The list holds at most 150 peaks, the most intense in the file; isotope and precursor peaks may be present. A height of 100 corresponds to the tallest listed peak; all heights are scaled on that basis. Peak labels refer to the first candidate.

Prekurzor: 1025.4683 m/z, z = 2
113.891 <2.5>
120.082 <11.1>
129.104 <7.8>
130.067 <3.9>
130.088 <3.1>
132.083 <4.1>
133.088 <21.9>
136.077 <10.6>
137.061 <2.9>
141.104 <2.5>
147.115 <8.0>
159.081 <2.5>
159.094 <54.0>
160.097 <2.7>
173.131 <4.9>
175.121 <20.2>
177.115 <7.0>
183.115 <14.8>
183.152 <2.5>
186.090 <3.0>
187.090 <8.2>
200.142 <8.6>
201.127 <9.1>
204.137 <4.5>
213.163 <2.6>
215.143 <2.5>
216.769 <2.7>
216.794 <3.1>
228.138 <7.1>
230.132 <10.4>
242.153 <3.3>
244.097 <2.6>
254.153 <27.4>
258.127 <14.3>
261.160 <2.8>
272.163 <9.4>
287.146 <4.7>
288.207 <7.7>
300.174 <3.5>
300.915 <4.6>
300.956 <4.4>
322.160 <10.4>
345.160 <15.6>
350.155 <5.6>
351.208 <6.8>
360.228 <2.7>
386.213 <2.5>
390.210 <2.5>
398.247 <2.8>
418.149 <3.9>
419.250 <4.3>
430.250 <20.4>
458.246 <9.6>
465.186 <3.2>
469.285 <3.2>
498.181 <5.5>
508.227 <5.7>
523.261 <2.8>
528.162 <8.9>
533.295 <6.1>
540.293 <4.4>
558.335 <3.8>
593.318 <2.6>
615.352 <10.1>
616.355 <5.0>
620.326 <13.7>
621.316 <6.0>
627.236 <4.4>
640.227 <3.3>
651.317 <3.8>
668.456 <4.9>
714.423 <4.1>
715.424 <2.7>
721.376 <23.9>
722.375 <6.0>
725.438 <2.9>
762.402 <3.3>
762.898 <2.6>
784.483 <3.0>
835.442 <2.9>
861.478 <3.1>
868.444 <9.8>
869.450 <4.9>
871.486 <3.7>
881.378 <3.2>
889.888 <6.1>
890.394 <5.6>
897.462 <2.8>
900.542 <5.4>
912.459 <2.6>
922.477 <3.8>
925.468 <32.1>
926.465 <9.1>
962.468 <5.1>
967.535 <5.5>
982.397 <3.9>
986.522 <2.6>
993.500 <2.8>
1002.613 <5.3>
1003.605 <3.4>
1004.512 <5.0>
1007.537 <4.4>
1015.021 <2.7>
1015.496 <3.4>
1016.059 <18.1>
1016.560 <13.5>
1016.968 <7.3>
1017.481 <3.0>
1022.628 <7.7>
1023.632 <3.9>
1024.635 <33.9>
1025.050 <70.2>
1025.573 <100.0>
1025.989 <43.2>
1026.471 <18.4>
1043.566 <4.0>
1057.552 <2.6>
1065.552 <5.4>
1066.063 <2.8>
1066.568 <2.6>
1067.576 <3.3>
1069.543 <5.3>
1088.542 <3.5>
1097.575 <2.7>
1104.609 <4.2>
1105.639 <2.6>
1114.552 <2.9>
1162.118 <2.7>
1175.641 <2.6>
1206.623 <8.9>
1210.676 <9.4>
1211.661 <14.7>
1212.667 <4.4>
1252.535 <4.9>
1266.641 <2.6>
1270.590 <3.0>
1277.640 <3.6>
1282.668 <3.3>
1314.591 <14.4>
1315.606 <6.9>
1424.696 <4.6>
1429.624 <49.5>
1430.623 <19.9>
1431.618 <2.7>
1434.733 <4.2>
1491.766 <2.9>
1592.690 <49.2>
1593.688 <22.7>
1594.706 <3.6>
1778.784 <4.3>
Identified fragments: 159.094: Imm-W | 1429.624: y12 | 1592.690: y13 | 925.468: y8 | 254.153: b3-H2O | 721.376: y6 | 1593.688: y13 M+1 | 430.250: a4 | 175.121: y1 | 1430.623: y12 M+1 | 345.160: internal-SAW | 183.115: b2-H2O | 1314.591: y11 | 258.127: internal-AW | 620.326: y5 | 120.082: Imm-F | 136.077: Imm-Y | 230.132: internal-AW-CO | 322.160: internal-WY-CO | 868.444: y7 | 458.246: b4 | 272.163: b3 | 926.465: y8 M+1 | 201.127: b2 | 288.207: y2 | 533.295: y4 | 889.888: y14²⁺ | 722.375: y6 M+1 | 621.316: b5 | 508.227: internal-SAWY | 890.394: y14²⁺ M+1 | 350.155: internal-WY | 869.450: y7 M+1 | 173.131: a2 | 1778.784: y14 | 419.250: y3 | 1088.542: y9 | 465.186: internal-WYD | 881.378: y14-NH3²⁺ | 160.097: Imm-W M+1 | 1431.618: y12 M+2 | 593.318: a5
Candidates:
#1 ISAWYDN(-nh3)EYGFTSNMIR: 0.75

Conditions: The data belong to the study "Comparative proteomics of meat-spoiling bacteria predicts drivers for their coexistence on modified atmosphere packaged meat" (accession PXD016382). Sample conditions: material: bacterial cells; medium: meat simulation medium; time: exponential growth phase. enzyme=trypsin. Setup: Q Exactive HF-X, HCD.